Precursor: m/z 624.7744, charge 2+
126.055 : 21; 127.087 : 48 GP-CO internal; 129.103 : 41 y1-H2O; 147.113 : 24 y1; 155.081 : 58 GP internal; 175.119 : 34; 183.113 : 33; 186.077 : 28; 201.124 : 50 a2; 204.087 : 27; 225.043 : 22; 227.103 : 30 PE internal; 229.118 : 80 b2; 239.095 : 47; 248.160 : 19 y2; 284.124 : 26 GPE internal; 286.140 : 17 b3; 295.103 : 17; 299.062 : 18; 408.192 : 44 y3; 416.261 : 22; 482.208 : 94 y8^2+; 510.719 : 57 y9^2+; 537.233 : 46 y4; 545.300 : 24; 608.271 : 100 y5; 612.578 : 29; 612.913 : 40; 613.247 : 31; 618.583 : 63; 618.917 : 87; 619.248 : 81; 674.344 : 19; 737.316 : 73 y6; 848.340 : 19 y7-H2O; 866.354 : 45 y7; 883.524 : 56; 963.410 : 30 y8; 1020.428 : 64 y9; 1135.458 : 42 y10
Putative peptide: LDGPEEAEC[Carbamidomethyl]TK (almost certain, 99%)
Chemical formula: C50H81N13O22S
Calculated monoisotopic mass: 1247.5340 Da
Order taken from the database: none

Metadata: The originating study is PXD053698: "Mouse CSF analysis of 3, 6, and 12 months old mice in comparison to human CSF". Species in the dataset: Homo sapiens and Mus musculus. The study develops an improved cisterna magna sampling method that yields larger volumes of blood-free cerebrospinal fluid from individual mice. Mouse CSF from wild-type mice at 3, 6 and 12 months, including repeated sampling of the same mice, was profiled by label-free proteomics and compared with human CSF from subjects without neurological disease. Sample details: material: cerebrospinal fluid. Digestion was done with trypsin. The fragmentation method was HCD, and the measurements were made on Q Exactive.